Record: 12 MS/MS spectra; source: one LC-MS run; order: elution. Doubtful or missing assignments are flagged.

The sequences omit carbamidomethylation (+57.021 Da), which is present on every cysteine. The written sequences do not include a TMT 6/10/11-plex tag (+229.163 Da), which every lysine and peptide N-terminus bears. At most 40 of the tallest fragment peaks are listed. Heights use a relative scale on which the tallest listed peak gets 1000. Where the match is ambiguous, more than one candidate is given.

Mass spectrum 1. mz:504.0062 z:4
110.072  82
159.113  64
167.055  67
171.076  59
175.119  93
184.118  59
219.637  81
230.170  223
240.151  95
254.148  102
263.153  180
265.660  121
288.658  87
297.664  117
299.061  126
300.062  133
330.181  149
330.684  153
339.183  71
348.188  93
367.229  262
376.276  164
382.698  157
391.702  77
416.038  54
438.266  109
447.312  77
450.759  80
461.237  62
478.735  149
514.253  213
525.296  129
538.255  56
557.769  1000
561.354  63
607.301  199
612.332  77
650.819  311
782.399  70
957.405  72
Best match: HASSTSVSAGSNDNAK and a sodium ion in place of a proton (+21.982 Da), position not fixed by the fragments
Probability: 0.90
Source protein: Glutaredoxin-3 (GLRX3, A0A8V0X242)
Taxon: Gallus gallus
Assignments: 110.072 = imm H, 184.118 = b1²⁺, 219.637 = b2²⁺, 230.170 = tag ion, 254.148 = b3-H2O²⁺, 263.153 = b3²⁺, 297.664 = b4-H2O²⁺, 348.188 = b5-H2O²⁺, 367.229 = b1, 376.276 = y1, 391.702 = b6-H2O²⁺, 438.266 = b2, 447.312 = y2, 478.735 = y7²⁺, 514.253 = y8²⁺, 525.296 = b3, 557.769 = y9²⁺, 561.354 = y3, 607.301 = y10²⁺, 612.332 = b4, 650.819 = y11²⁺, 782.399 = b6-H2O

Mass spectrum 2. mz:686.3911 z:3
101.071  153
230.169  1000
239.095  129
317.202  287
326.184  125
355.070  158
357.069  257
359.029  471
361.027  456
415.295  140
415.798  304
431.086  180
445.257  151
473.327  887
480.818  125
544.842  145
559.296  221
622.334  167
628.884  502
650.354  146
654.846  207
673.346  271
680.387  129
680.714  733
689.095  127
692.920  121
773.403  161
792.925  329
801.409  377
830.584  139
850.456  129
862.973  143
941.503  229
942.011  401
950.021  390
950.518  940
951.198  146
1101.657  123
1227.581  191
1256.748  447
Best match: SQNNQPAEEKPK
Probability: 0.99
Error: -0.3 ppm
Matched intensity: 54%
Assignments: 101.071 = imm Q, 230.169 = tag ion, 317.202 = b1, 415.798 = y3²⁺, 445.257 = b2, 473.327 = y2, 544.842 = y5²⁺, 559.296 = b3, 628.884 = y7²⁺, 673.346 = b4, 680.387 = precursor-H2O³⁺, 680.714 = precursor-NH3³⁺, 692.920 = y8²⁺, 792.925 = b10²⁺, 801.409 = b5, 830.584 = y3, 1227.581 = b9, 1256.748 = y7

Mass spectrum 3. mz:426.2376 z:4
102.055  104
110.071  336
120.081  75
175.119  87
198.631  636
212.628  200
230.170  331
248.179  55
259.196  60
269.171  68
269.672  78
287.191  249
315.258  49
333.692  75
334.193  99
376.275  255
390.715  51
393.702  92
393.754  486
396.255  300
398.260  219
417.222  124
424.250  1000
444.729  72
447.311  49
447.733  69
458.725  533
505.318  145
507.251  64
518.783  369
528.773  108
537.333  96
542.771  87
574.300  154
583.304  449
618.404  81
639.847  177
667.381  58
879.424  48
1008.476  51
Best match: unidentified

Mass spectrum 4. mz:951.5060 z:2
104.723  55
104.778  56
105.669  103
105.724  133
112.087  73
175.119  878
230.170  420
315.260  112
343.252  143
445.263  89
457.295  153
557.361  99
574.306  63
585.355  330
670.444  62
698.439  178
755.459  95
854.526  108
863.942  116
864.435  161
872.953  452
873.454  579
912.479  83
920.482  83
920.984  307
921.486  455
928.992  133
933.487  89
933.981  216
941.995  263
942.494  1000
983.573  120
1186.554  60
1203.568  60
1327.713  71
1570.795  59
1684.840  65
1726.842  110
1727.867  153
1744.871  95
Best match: LNQIGVENTEENRR at M+1
Probability: 0.99
Matched intensity: 58%
Source protein: Fructose-bisphosphate aldolase (ALDOC, A0A8V1AIR0)
Taxon: Gallus gallus
Assignments: 112.087 = imm R-NH3, 175.119 = y1, 230.170 = tag ion, 315.260 = a1, 343.252 = b1, 445.263 = y3, 457.295 = b2, 557.361 = a3, 574.306 = y4, 585.355 = b3, 670.444 = a4, 698.439 = b4, 755.459 = b5, 854.526 = b6, 863.942 = b13²⁺, 941.995 = precursor-H2O²⁺, 942.494 = precursor-NH3²⁺, 983.573 = b7, 1186.554 = y10-NH3, 1203.568 = y10, 1327.713 = b10, 1570.795 = b12

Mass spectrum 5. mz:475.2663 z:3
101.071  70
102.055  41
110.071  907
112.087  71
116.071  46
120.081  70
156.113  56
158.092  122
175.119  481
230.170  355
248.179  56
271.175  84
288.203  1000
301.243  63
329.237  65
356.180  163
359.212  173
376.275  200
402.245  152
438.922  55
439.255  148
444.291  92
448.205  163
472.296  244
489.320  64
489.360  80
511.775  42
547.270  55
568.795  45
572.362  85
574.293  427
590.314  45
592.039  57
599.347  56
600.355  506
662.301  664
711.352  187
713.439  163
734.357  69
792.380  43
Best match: ELQLHGN[+0.9840]NLR
Probability: 0.80
Close rivals: ELQLHGNN[+0.9840]LR, 0.15
Too few site-determining ions to place the modification firmly.
Source protein: Leucine rich repeat containing 15 (LRRC15, A0A8V0YPS3)
Taxon: Gallus gallus
Assignments, assuming the first: 101.071 = imm Q, 102.055 = imm E, 110.071 = imm H, 112.087 = imm R-NH3, 158.092 = y1-NH3, 175.119 = y1, 230.170 = tag ion, 271.175 = y2-NH3, 288.203 = y2, 356.180 = y6²⁺, 359.212 = b1, 402.245 = y3, 472.296 = b2, 511.775 = b7²⁺, 568.795 = b8²⁺, 572.362 = a3, 574.293 = y5, 600.355 = b3, 711.352 = y6, 713.439 = b4

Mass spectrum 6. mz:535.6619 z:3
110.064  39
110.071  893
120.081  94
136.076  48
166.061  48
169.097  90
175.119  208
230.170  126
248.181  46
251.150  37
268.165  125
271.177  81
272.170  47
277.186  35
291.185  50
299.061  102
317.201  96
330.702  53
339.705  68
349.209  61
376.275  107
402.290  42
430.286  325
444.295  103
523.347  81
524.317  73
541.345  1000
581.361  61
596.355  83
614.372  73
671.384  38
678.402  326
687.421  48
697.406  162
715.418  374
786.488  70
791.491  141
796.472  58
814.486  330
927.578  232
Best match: SIPSTVIHPAVVR
Probability: 0.99
Error: +1.6 ppm
Matched intensity: 85%
Source protein: Translation initiation factor eIF2B subunit delta (EIF2B4, A0A8V0Y022)
Taxon: Gallus gallus
Assignments: 110.071 = imm H, 169.097 = int. PA, 175.119 = y1, 230.170 = tag ion, 251.150 = int. IH, 268.165 = int. PAV, 271.177 = y5²⁺, 317.201 = b1, 339.705 = y6²⁺, 402.290 = a2, 430.286 = b2, 444.295 = y4, 524.317 = y5-NH3, 541.345 = y5, 596.355 = b4-H2O, 614.372 = b4, 678.402 = y6, 687.421 = a5, 697.406 = b5-H2O, 715.418 = b5, 786.488 = a6, 791.491 = y7, 796.472 = b6-H2O, 814.486 = b6, 927.578 = b7

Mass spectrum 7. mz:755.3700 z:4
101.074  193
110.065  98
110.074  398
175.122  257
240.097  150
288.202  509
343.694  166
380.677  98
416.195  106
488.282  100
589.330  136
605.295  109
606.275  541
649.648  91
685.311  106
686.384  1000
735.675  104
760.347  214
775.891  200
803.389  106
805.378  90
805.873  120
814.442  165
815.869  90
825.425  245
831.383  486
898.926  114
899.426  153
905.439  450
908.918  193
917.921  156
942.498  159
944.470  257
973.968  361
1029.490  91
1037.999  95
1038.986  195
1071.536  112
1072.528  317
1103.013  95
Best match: no reliable match

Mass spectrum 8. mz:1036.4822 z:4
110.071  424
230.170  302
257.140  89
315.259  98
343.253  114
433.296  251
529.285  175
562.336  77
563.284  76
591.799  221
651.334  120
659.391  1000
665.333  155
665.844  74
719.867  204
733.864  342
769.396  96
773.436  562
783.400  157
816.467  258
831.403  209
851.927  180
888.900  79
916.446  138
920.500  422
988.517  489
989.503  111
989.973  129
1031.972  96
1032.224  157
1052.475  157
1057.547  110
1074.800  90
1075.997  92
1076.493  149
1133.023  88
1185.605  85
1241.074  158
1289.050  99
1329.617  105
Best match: ITGLSDGDHGFHVHEFGDNTN[+0.9840]GCTSAGAHFNPEGK at M+1
Probability: 0.90
Matched intensity: 89%
Source protein: Superoxide dismutase [Cu-Zn] (SOD1, P80566)
Taxon: Gallus gallus
Assignments: 110.071 = imm H, 230.170 = tag ion, 315.259 = a1, 343.253 = b1, 433.296 = y2, 529.285 = y7²⁺, 562.336 = y3, 563.284 = b9²⁺, 591.799 = b10²⁺, 659.391 = y4, 665.333 = b11²⁺, 733.864 = b12²⁺, 773.436 = y5, 783.400 = b13²⁺, 816.467 = b6, 831.403 = y14²⁺, 851.927 = b14²⁺, 888.900 = y15²⁺, 916.446 = b15²⁺, 920.500 = y6, 988.517 = b8, 989.973 = b16²⁺, 1031.972 = precursor-NH3⁴⁺, 1032.224 = precursor-NH3⁴⁺ isotope, 1057.547 = y7, 1074.800 = b29³⁺, 1075.997 = b18²⁺, 1076.493 = b18²⁺ isotope, 1133.023 = b19²⁺, 1185.605 = y9, 1241.074 = b21²⁺, 1289.050 = y22²⁺, 1329.617 = y23-H2O²⁺

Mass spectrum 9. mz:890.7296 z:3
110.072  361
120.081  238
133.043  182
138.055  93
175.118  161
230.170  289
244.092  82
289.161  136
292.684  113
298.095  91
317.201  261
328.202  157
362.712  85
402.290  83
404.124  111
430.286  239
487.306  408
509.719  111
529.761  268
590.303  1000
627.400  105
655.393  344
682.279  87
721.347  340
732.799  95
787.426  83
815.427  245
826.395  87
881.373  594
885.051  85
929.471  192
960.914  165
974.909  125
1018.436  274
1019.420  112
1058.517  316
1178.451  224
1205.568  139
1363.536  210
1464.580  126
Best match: SIGPACNEFTGQCHCMPGFGGR at M+1
Probability: 0.99
Matched intensity: 86%
Source protein: Laminin subunit beta-1 (LAMB1, A0A8V0Y380)
Taxon: Gallus gallus
Assignments: 110.072 = imm H, 120.081 = imm F, 133.043 = imm C(cam), 175.118 = y1, 230.170 = tag ion, 244.092 = int. NE, 289.161 = y3, 298.095 = int. CH, 317.201 = b1, 402.290 = a2, 404.124 = int. CNE, 430.286 = b2, 487.306 = b3, 509.719 = y9²⁺, 590.303 = y6, 627.400 = a5, 655.393 = b5, 682.279 = y12²⁺, 721.347 = y7, 732.799 = y13²⁺, 787.426 = a6, 815.427 = b6, 881.373 = y8, 929.471 = b7, 974.909 = b15²⁺, 1018.436 = y9, 1058.517 = b8, 1178.451 = y10, 1205.568 = b9, 1363.536 = y12, 1464.580 = y13

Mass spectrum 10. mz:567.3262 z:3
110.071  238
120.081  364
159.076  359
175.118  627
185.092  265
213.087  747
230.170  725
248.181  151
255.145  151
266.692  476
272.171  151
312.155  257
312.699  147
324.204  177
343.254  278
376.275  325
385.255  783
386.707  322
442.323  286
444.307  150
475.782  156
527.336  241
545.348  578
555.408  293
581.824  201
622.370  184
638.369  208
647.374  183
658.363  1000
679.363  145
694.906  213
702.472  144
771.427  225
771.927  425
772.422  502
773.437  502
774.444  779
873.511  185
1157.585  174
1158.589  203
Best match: no reliable match

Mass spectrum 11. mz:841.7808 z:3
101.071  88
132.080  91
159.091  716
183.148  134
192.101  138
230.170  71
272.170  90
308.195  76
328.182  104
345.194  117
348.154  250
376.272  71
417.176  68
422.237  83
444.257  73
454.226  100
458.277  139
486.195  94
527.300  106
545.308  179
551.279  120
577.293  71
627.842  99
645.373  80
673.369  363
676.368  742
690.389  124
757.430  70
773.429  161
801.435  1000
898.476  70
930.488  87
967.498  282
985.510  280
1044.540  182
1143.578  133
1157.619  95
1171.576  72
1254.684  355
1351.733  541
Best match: DLSQQPSWPPLNEPLFATPR at M+1
Probability: 0.99
Matched intensity: 83%
Source protein: Polyamine-transporting ATPase 13A2 (ATP13A2, A0A8V0ZEA6)
Taxon: Gallus gallus
Assignments: 101.071 = imm Q, 159.091 = imm W, 230.170 = tag ion, 272.170 = y2, 308.195 = int. PPL, 345.194 = b1, 422.237 = int. PPLN, 444.257 = y4, 454.226 = int. PLNE, 458.277 = b2, 527.300 = b3-H2O, 545.308 = b3, 551.279 = int. PPLNE, 627.842 = y11²⁺, 645.373 = a4, 673.369 = b4, 676.368 = y12²⁺, 773.429 = a5, 801.435 = b5, 898.476 = b6, 930.488 = y8, 967.498 = b7-H2O, 985.510 = b7, 1044.540 = y9, 1157.619 = y10, 1171.576 = b8, 1254.684 = y11, 1351.733 = y12

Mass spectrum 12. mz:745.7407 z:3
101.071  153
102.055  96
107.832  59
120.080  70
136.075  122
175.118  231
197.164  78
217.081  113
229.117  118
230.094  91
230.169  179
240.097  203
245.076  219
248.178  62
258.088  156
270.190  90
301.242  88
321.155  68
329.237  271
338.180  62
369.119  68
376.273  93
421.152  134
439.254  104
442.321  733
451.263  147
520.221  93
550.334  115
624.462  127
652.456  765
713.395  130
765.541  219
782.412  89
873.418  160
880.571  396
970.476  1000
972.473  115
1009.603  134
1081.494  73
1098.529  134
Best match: VLPLLDEQQPCYVLYR
Probability: 0.99
Error: +1.4 ppm
Matched intensity: 87%
Source protein: Twinfilin-2 (TWF2, Q5ZM35)
Taxon: Gallus gallus
Assignments: 101.071 = imm Q, 102.055 = imm E, 136.075 = imm Y, 175.118 = y1, 217.081 = int. DE-CO, 229.117 = int. LD, 230.094 = int. PC-CO, 230.169 = tag ion, 245.076 = int. DE, 258.088 = int. PC, 301.242 = a1, 321.155 = y2-NH3, 329.237 = b1, 338.180 = y2, 421.152 = int. PCY, 439.254 = int. PLLD, 442.321 = b2, 451.263 = y3, 520.221 = int. PCYV, 550.334 = y4, 624.462 = a4, 652.456 = b4, 713.395 = y5, 765.541 = b5, 873.418 = y6, 880.571 = b6, 970.476 = y7, 1009.603 = b7, 1081.494 = y8-NH3, 1098.529 = y8

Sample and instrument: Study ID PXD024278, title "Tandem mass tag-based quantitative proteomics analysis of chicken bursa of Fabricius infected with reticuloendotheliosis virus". The biological source of the sample is Gallus gallus. The study examines how reticuloendotheliosis virus infection changes the proteome of the chicken bursa of Fabricius over time. Uninfected control chickens were compared with chickens 7, 14, 21 and 28 days after intraperitoneal infection, three chickens per group, using TMT labelling with all groups pooled in each multiplexed set. Experimental condition: strain: specific-pathogen-free chicken; material: bursa of Fabricius; fraction: 8. The digesting enzyme was trypsin. MS/MS on Q Exactive Plus, fragmentation by HCD.